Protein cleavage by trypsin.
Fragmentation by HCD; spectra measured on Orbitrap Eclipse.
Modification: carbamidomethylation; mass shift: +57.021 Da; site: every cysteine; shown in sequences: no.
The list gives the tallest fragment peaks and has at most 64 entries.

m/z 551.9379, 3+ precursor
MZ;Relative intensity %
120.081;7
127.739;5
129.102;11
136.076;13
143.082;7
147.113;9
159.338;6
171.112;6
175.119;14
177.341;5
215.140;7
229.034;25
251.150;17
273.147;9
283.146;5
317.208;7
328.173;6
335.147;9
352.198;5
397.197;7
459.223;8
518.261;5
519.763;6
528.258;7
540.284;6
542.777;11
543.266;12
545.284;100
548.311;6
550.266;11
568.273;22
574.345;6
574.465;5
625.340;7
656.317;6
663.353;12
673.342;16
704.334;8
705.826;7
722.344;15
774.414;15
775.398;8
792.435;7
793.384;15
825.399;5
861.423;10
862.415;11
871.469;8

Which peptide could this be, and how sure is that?
LHTSEPGASTQPLCR
Confidence in the match: 0.99

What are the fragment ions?
y1+	175.119
y2+	335.147
y4+	545.284
y4++	273.147
y5+	673.342
y7+	861.423
b2+	251.150
b3+	352.198
b5+	568.273
b7+	722.344
b8+	793.384
b8++	397.197
y4-NH3+	528.258
y5-NH3+	656.317
b5-H2O+	550.266
b7-H2O+	704.334
b9-H2O+	862.415

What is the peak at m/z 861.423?
m/z 861.423, ion y7+, the last 7 residues (STQPLCR), charge 1+.